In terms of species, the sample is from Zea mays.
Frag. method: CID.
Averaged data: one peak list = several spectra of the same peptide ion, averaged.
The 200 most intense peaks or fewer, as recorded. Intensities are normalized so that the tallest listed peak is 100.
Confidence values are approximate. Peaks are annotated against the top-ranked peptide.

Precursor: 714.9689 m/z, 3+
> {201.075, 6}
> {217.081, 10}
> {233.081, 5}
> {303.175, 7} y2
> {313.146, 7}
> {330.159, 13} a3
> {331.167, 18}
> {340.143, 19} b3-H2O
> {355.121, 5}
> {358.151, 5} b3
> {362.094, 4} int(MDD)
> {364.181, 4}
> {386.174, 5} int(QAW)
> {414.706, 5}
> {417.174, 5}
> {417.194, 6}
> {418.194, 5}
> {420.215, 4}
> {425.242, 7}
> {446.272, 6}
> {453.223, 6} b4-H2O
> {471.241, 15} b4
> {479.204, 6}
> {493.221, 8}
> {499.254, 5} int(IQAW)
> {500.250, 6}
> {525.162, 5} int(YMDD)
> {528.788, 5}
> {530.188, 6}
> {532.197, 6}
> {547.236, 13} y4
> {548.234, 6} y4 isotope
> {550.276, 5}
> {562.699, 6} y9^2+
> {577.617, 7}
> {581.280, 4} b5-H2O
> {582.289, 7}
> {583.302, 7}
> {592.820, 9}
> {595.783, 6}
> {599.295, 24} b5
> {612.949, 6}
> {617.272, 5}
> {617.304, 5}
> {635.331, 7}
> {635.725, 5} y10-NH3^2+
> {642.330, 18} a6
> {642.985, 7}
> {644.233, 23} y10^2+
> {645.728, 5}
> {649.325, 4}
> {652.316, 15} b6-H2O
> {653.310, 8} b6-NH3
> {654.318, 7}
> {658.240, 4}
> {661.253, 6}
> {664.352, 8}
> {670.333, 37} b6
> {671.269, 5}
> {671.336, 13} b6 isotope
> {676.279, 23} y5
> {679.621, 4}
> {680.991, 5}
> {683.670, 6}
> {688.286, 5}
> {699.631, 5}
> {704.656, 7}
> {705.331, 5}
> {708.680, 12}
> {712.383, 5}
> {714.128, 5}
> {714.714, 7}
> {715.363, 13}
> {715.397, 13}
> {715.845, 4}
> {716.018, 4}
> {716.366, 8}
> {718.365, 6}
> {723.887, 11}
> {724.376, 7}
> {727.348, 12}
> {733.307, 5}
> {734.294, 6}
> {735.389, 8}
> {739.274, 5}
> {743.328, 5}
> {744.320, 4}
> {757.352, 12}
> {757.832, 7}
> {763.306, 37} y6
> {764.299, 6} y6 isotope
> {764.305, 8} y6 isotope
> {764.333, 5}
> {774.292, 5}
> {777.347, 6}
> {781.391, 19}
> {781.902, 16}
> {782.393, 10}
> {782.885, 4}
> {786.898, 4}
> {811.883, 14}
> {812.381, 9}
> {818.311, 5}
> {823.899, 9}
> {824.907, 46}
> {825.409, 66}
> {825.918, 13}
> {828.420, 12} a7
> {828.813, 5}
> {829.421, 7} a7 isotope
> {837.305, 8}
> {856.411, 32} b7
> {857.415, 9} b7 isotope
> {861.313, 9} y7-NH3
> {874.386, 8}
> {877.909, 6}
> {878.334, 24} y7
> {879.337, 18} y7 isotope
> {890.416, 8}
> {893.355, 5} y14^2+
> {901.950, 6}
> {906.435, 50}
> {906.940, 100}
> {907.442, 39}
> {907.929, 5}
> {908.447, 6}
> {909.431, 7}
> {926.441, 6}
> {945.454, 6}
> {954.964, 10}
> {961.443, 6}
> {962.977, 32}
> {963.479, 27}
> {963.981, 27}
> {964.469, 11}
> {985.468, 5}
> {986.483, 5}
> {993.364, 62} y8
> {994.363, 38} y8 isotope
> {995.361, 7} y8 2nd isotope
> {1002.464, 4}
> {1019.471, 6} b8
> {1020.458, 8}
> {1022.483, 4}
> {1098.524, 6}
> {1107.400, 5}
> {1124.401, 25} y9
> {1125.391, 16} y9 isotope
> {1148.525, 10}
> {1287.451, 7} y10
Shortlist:
* EEVIQAWYMDDSEEDQR (99%)
Formula: C90H131N23O36S; Matched intensity: 36%; Cleavages seen: 12 of 16; Stretches of unproven order: E1-V3, E14-D15, Q16-R17